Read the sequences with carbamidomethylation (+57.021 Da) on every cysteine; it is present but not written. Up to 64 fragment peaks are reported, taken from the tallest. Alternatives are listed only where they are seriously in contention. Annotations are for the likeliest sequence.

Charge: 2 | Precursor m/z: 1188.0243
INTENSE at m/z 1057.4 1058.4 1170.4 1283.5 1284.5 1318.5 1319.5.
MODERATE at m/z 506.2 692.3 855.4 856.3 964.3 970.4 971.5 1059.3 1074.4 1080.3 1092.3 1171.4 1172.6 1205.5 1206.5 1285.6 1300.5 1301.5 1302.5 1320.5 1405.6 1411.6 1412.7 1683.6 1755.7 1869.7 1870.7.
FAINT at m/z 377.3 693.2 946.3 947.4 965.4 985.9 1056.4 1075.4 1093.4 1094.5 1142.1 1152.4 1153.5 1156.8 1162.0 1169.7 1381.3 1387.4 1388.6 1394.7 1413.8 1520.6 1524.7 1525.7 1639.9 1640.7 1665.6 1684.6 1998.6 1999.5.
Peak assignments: 377.3 y3+; 506.2 y4+; 692.3 y5+; 693.2 y5+ isotope; 855.4 y6+; 856.3 y6+ isotope; 946.3 b9-H2O+; 964.3 b9+; 965.4 b9+ isotope; 970.4 y7+; 971.5 y7+ isotope; 985.9 y16++; 1057.4 y8+; 1058.4 y8+ isotope; 1074.4 b10-H2O+; 1080.3 y18++; 1092.3 b10+; 1093.4 b10+ isotope; 1152.4 y9-H2O+; 1170.4 y9+; 1171.4 y9+ isotope; 1205.5 b11+; 1206.5 b11+ isotope; 1283.5 y10+; 1284.5 y10+ isotope; 1300.5 b12-H2O+; 1318.5 b12+; 1319.5 b12+ isotope; 1387.4 b13-H2O+; 1394.7 y11-NH3+; 1405.6 b13+; 1411.6 y11+; 1412.7 y11+ isotope; 1520.6 b14+; 1524.7 y12+; 1525.7 y12+ isotope; 1639.9 y13+; 1640.7 y13+ isotope; 1665.6 b15-H2O+; 1683.6 b15+; 1684.6 b15+ isotope; 1869.7 b16+; 1870.7 b16+ isotope
Candidate: DTGMSEDDLQLISDYWETTR
P(correct): 0.99
Mods: none
Formula: C100H151N25O40S
Error: +2.9 ppm
Explained intensity: 85%
Cleavages seen: 13 of 19
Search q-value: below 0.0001
Measured neutral mass: 2374.034 Da

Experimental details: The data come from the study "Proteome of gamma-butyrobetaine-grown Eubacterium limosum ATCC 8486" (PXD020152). The biological material was derived from Eubacterium limosum. The sample: strain: ATCC 8486; genome: CP019962.1; material: cells; treatment: gamma-butyrobetaine as growth substrate; dose: 50 mM; medium: defined anaerobic low salt medium. Digest: trypsin. Measured on Orbitrap Fusion. Fragment masses are of low resolution, good to about 0.5 m/z.